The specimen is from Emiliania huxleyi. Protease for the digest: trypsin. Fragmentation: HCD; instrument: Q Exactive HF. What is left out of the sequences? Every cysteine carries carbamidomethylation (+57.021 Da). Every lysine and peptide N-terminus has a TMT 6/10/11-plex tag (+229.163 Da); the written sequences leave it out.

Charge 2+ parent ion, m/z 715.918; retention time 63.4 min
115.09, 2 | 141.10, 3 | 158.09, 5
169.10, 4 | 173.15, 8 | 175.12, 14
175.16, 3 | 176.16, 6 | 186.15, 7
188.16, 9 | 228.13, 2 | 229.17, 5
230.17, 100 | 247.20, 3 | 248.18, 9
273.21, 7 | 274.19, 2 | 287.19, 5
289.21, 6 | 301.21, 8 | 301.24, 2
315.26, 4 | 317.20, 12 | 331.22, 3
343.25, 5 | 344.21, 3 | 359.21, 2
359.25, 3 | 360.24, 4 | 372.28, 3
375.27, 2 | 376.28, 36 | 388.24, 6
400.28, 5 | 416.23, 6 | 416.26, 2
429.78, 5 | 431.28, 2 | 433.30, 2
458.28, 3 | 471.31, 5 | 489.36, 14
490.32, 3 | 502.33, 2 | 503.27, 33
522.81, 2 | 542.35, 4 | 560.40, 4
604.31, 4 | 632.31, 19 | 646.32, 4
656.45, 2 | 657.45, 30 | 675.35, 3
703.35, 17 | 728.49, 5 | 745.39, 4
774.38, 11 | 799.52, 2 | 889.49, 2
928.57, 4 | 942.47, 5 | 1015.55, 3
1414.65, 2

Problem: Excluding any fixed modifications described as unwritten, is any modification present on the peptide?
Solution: The answer is no.

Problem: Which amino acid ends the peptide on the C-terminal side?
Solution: It is lysine (K).

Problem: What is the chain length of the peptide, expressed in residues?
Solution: Residue count: 10.

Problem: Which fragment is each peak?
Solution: {"internal AP-CO": 141.10, "internal AP": 169.10, "cleaved tag": 230.17, "a1": 289.21, "b1": 317.20, "y1-NH3": 359.25, "a2": 360.24, "y1": 376.28, "b2": 388.24, "y2": 489.36, "b3": 503.27, "y3": 560.40, "a4": 604.31, "b4": 632.31, "y4": 657.45, "a5": 675.35, "b5": 703.35, "y5": 728.49, "b6": 774.38, "y6": 799.52, "y7": 928.57, "b8": 942.47}

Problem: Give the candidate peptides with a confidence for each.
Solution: SADEAAPAIK, probability 0.99

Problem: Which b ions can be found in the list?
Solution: b1, b2, b3, b4, b5, b6 and b8.

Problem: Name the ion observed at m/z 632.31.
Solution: Identity of m/z 632.31: b4 - the first 4 residues (SADE), charge 1+.